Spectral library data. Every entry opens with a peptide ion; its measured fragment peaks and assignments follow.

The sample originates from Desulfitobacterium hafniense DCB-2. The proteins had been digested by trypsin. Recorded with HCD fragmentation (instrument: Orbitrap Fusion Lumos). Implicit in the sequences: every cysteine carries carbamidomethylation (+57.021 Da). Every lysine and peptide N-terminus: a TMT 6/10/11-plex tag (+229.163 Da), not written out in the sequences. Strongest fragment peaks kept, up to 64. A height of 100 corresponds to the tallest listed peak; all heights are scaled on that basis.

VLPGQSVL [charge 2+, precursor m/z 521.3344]
```text
101.072 (rel. 3) immonium Q
120.082 (rel. 2)
132.103 (rel. 3) y1
136.077 (rel. 4)
141.103 (rel. 1)
153.067 (rel. 2)
155.083 (rel. 3) internal PG
159.114 (rel. 11) internal SV-CO
172.109 (rel. 5)
178.254 (rel. 4)
180.078 (rel. 1)
181.062 (rel. 3)
187.109 (rel. 3) internal SV
198.089 (rel. 7)
199.073 (rel. 2)
230.172 (rel. 14) tag ion
231.172 (rel. 3) y2
248.183 (rel. 2)
255.111 (rel. 1)
255.147 (rel. 1)
270.194 (rel. 2)
274.643 (rel. 2)
283.142 (rel. 6) internal PGQ
298.704 (rel. 3)
301.246 (rel. 8) a1
307.218 (rel. 4)
328.257 (rel. 2)
329.241 (rel. 31) b1
335.138 (rel. 4)
336.158 (rel. 1)
352.164 (rel. 8)
370.176 (rel. 2) internal PGQS
376.279 (rel. 2)
388.240 (rel. 1)
397.245 (rel. 9)
406.251 (rel. 2)
414.331 (rel. 5) a2
441.324 (rel. 1)
442.326 (rel. 100) b2
458.918 (rel. 1)
465.249 (rel. 1)
472.276 (rel. 1)
478.930 (rel. 1)
488.314 (rel. 2)
539.379 (rel. 2) b3
556.406 (rel. 1)
568.406 (rel. 2) a4
593.338 (rel. 2)
596.401 (rel. 35) b4
613.428 (rel. 5)
685.389 (rel. 2)
696.465 (rel. 7) a5
724.461 (rel. 18) b5
783.497 (rel. 5) a6
793.483 (rel. 27) b6-H2O
811.493 (rel. 14) b6
```
Confidence in the match: 0.99

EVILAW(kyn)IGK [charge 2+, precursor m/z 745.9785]
```text
100.499 (rel. 8)
109.724 (rel. 8)
112.613 (rel. 8)
112.640 (rel. 9)
116.072 (rel. 11)
119.463 (rel. 9)
119.567 (rel. 9)
119.585 (rel. 10)
119.879 (rel. 10)
124.348 (rel. 10)
135.847 (rel. 11)
140.165 (rel. 10)
141.650 (rel. 10)
163.337 (rel. 11)
167.215 (rel. 11)
178.249 (rel. 84)
178.256 (rel. 100)
205.041 (rel. 14)
217.903 (rel. 13)
230.172 (rel. 48) tag ion
239.679 (rel. 14)
306.834 (rel. 12)
359.217 (rel. 40) b1
376.280 (rel. 21) y1
430.289 (rel. 15) a2
433.303 (rel. 27) y2
458.286 (rel. 48) b2
465.565 (rel. 14)
478.207 (rel. 17)
546.387 (rel. 14) y3
571.370 (rel. 53) b3
684.378 (rel. 13)
684.457 (rel. 20) b4
736.460 (rel. 18) y4
755.491 (rel. 22) b5
772.521 (rel. 39)
772.792 (rel. 15)
807.500 (rel. 28) y5
850.281 (rel. 16)
884.580 (rel. 15)
920.581 (rel. 19) y6
945.568 (rel. 23) b6
```
Confidence in the match: 0.90

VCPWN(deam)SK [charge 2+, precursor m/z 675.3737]
```text
133.044 (rel. 3) immonium C(cam)
159.093 (rel. 6) immonium W
159.135 (rel. 1)
175.158 (rel. 2)
176.161 (rel. 8)
178.256 (rel. 1)
188.161 (rel. 8)
213.071 (rel. 1)
230.098 (rel. 2) internal CP-CO
230.172 (rel. 81) tag ion
256.147 (rel. 3) internal PW-CO
258.093 (rel. 2) internal CP
284.142 (rel. 3) internal PW
301.247 (rel. 31) a1
305.185 (rel. 3)
306.182 (rel. 2)
328.258 (rel. 2)
329.242 (rel. 36) b1
330.273 (rel. 2)
376.280 (rel. 12) y1
398.264 (rel. 6)
399.170 (rel. 2) internal PWN(deam)
420.213 (rel. 2)
431.241 (rel. 2) y5++
444.174 (rel. 6) internal CPW
445.284 (rel. 2)
445.302 (rel. 2) y2-H2O
451.327 (rel. 2)
461.279 (rel. 17) a2
462.310 (rel. 1)
463.312 (rel. 100) y2
489.274 (rel. 38) b2
529.324 (rel. 1)
532.334 (rel. 3)
541.191 (rel. 1)
559.202 (rel. 4) internal CPWN(deam)
560.330 (rel. 2) y3-H2O
561.314 (rel. 4) y3-NH3
578.340 (rel. 40) y3
586.328 (rel. 3) b3
611.359 (rel. 3)
666.369 (rel. 2) precursor-H2O++
703.348 (rel. 3)
704.347 (rel. 3)
744.414 (rel. 12) a4
764.421 (rel. 10) y4
772.408 (rel. 8) b4
789.436 (rel. 2)
790.419 (rel. 5)
815.454 (rel. 2)
843.464 (rel. 2) y5-H2O
861.475 (rel. 29) y5
863.379 (rel. 2)
887.437 (rel. 36) b5
974.469 (rel. 3) b6
992.480 (rel. 4)
1003.496 (rel. 3) y6-H2O
1004.481 (rel. 3) y6-NH3
1021.507 (rel. 17) y6
1120.576 (rel. 5)
1173.604 (rel. 2)
1174.594 (rel. 4)
1191.614 (rel. 23)
1195.621 (rel. 2)
```
Confidence in the match: 0.99

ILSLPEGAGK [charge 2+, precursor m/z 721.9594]
```text
110.072 (rel. 2)
116.072 (rel. 3)
146.082 (rel. 2)
173.151 (rel. 5)
176.161 (rel. 4)
178.251 (rel. 22)
178.257 (rel. 3)
186.154 (rel. 3)
188.161 (rel. 6)
199.109 (rel. 2)
229.169 (rel. 2)
230.163 (rel. 4)
230.172 (rel. 88) tag ion
230.179 (rel. 3)
255.147 (rel. 3)
273.214 (rel. 3)
277.241 (rel. 2)
284.126 (rel. 3) internal PEG
296.199 (rel. 3)
313.246 (rel. 2)
315.262 (rel. 30) a1
331.222 (rel. 2)
342.274 (rel. 2)
343.257 (rel. 39) b1
376.279 (rel. 13) y1
400.280 (rel. 2)
428.347 (rel. 3) a2
433.301 (rel. 14) y2
456.342 (rel. 30) b2
504.338 (rel. 9) y3
515.380 (rel. 6) a3
525.364 (rel. 12) b3-H2O
543.375 (rel. 60) b3
561.360 (rel. 22) y4
577.361 (rel. 2)
628.464 (rel. 8) a4
629.330 (rel. 3)
630.332 (rel. 4)
632.341 (rel. 3)
633.336 (rel. 3)
634.923 (rel. 2)
638.449 (rel. 11) b4-H2O
656.460 (rel. 22) b4
672.391 (rel. 3) y5-H2O
690.404 (rel. 7) y5
769.447 (rel. 5) y6-H2O
787.456 (rel. 100) y6
854.562 (rel. 2) a6
882.555 (rel. 3) b6
899.515 (rel. 3)
900.540 (rel. 9) y7
906.464 (rel. 2)
939.578 (rel. 3) b7
942.210 (rel. 2)
987.573 (rel. 15) y8
1010.617 (rel. 3) b8
1025.587 (rel. 2)
1098.544 (rel. 2)
1100.659 (rel. 20) y9
1213.747 (rel. 3)
1284.779 (rel. 8)
1285.778 (rel. 14)
1287.787 (rel. 9)
1288.785 (rel. 10)
```
Confidence in the match: 0.99

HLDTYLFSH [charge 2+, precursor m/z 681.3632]
```text
110.072 (rel. 49) immonium H
110.075 (rel. 2)
116.072 (rel. 2)
120.082 (rel. 18) immonium F
136.077 (rel. 22) immonium Y
156.078 (rel. 100) y1
156.085 (rel. 2)
158.137 (rel. 2)
173.151 (rel. 2)
176.161 (rel. 3)
178.251 (rel. 17)
178.257 (rel. 5)
179.094 (rel. 2)
188.162 (rel. 2)
195.089 (rel. 3)
197.105 (rel. 5)
207.089 (rel. 2)
208.074 (rel. 4)
225.100 (rel. 26) y2-H2O
230.172 (rel. 25) tag ion
230.180 (rel. 2)
237.126 (rel. 3) internal TY-CO
243.111 (rel. 43) y2
249.163 (rel. 2)
251.153 (rel. 2)
253.096 (rel. 1)
265.121 (rel. 2) internal TY
298.177 (rel. 8)
325.698 (rel. 2)
339.238 (rel. 7) a1
339.696 (rel. 12) b4-H2O++
348.701 (rel. 9) b4++
367.233 (rel. 29) b1
372.170 (rel. 3) y3-H2O
390.180 (rel. 8) y3
407.230 (rel. 2)
416.235 (rel. 7)
430.233 (rel. 2) b5++
452.323 (rel. 4) a2
480.318 (rel. 11) b2
493.233 (rel. 2) internal LDTY
497.345 (rel. 2)
503.265 (rel. 2) y4
595.345 (rel. 52) b3
652.367 (rel. 7)
652.403 (rel. 3)
668.399 (rel. 5) a4
678.382 (rel. 12) b4-H2O
696.393 (rel. 38) b4
787.435 (rel. 3)
797.459 (rel. 2)
813.451 (rel. 3)
815.429 (rel. 5)
831.462 (rel. 29) a5
841.446 (rel. 11) b5-H2O
859.395 (rel. 3)
859.457 (rel. 54) b5
944.547 (rel. 13) a6
954.533 (rel. 2) b6-H2O
972.542 (rel. 35) b6
1091.615 (rel. 7) a7
1119.611 (rel. 10) b7
1188.632 (rel. 5) b8-H2O
1206.648 (rel. 2) b8
```
Confidence in the match: 0.99